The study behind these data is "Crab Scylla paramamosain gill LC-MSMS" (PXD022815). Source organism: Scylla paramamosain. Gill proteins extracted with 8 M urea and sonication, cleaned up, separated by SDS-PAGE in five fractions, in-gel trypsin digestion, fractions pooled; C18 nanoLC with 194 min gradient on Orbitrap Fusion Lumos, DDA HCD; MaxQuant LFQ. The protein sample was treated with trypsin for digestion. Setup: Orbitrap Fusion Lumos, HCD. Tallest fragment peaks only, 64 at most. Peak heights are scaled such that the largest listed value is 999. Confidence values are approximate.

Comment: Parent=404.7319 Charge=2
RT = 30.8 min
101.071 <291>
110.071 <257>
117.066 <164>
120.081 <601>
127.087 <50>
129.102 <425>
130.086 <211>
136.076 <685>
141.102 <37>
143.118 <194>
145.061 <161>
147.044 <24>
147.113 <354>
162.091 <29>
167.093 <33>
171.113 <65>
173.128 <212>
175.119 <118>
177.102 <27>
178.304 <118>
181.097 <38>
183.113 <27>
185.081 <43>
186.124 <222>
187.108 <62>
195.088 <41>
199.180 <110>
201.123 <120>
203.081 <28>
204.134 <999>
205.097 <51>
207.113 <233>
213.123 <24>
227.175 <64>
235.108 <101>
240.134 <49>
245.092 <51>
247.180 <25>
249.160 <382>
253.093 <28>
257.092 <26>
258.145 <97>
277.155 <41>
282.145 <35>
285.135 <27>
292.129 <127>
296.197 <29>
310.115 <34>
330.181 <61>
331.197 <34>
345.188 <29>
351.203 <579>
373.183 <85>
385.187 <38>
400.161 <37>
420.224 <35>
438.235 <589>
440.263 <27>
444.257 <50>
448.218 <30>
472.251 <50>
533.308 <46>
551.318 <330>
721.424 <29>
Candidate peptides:
  SGILSFGK - 99%
PTMs: none | Molecular formula: C37H61N9O11 | Calculated mass: 807.4491 Da | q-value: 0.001 | Precursor neutral mass: 807.449 Da | Cleavage: one end was not made by the enzyme | Order taken from the database: none
Ion assignments:
204.134 y(2)
120.081 imm F
438.235 y(4)
351.203 y(3)
129.102 y(1)-H2O
147.113 y(1)
551.318 y(5)
207.113 internal SF-CO
186.124 y(2)-H2O
173.128 internal LS-CO
130.086 y(1)-NH3
143.118 internal GI-CO
117.066 a(2)
145.061 b(2)
292.129 internal SFG
201.123 internal LS
199.180 internal IL-CO
235.108 internal SF
258.145 b(3)
171.113 internal GI
227.175 internal IL
187.108 y(2)-NH3
205.097 internal FG
240.134 b(3)-H2O
533.308 y(5)-H2O
420.224 y(4)-H2O
721.424 y(7)
177.102 internal FG-CO
183.113 internal LS-H2O